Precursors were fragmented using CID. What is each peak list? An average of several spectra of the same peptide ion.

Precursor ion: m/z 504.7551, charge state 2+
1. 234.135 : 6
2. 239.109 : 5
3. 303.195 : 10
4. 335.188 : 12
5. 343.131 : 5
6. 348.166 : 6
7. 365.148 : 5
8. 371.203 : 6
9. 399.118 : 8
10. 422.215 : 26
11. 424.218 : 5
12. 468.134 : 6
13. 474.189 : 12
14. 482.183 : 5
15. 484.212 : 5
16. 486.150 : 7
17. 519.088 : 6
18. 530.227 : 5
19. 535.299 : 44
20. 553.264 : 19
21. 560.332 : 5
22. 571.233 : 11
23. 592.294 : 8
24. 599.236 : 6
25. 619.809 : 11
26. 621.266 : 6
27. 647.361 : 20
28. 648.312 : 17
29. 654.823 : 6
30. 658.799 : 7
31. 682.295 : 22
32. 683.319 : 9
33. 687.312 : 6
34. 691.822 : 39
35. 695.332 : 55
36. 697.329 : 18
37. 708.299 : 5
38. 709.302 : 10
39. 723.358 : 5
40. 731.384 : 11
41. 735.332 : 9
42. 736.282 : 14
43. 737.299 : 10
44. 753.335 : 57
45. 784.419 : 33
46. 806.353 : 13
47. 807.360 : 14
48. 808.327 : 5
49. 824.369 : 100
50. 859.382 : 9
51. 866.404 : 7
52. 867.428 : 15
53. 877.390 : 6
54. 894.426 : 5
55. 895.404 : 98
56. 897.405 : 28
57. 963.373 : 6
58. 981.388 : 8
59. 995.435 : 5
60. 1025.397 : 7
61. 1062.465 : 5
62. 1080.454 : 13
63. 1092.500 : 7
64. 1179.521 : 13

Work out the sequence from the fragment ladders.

Given a precursor m/z of 504.7551 and a charge of 2+, the neutral mass equals 1007.496 Da.

From the C-terminus, the y series, with water plus one proton (19.018) as its origin:
y(n) 335.188: +316.170 = residues left unassigned
y(n) 422.215: +87.027 = S
y(n) 535.299: +113.084 = L/I
y(n) 695.332: +160.033 = a gap (could be C + G, in either order)
y(n) 824.369: +129.037 = E
y(n) 895.404: +71.035 = A
Last y ion to MH+: 113.10 = L/I

These singly charged ions give only part of the sequence: LAE<gap 160.033>LS<gap 316.170>. Mass does not tell L from I, so L stands for either.

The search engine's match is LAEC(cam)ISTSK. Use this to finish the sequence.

Gap 160.033 -> C(cam) (160.031)
Gap 316.170 -> TSK (316.175)
The peptide's calculated mass is 1007.496 Da.

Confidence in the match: firm, 99%
Assigned peaks:
- 335.188: y3
- 422.215: y4
- 535.299: y5
- 695.332: y6
- 348.166: y6++
- 824.369: y7
- 895.404: y8
- 474.189: b4
- 806.353: y7-H2O
- 877.390: y8-H2O
- 807.360: y7-H2O isotope